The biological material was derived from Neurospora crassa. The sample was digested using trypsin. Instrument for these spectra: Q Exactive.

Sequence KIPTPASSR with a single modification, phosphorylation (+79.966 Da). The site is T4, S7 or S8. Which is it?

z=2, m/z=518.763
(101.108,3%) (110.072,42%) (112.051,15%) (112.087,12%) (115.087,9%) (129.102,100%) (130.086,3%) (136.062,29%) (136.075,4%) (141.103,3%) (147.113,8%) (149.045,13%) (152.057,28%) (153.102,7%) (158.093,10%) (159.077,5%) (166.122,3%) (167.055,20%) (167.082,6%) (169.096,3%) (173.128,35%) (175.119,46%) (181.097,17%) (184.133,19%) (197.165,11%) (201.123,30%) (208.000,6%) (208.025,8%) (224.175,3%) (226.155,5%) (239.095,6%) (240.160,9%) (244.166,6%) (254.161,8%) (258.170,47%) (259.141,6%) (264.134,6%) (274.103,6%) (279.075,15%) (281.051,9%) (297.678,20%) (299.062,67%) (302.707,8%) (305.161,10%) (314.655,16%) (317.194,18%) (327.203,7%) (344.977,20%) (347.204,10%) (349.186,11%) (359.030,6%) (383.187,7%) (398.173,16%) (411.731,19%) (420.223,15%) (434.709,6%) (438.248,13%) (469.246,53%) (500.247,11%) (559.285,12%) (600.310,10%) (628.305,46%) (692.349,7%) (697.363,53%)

Localized to T4: KIPT[Phospho]PASSR. What is seen for y(5)(2+) at 259.141 and y(4) at 420.223 fits T4 and does not fit S7. The fragment evidence, y(5)(2+) at 259.141 and y(4) at 420.223, agrees with T4 but not with S8.

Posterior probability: 0.99
Fragment ions: 697.363 (y(7)-H3PO4); 175.119 (y(1)); 398.173 (y(7)(2+)); 420.223 (y(4)); 112.087 (imm(R-NH3)); 349.186 (y(3)); 500.247 (y(5)-NH3); 600.310 (y(6)-H3PO4); 158.093 (y(1)-NH3); 259.141 (y(5)(2+)); 101.108 (a(1)); 224.175 (b(2)-H2O)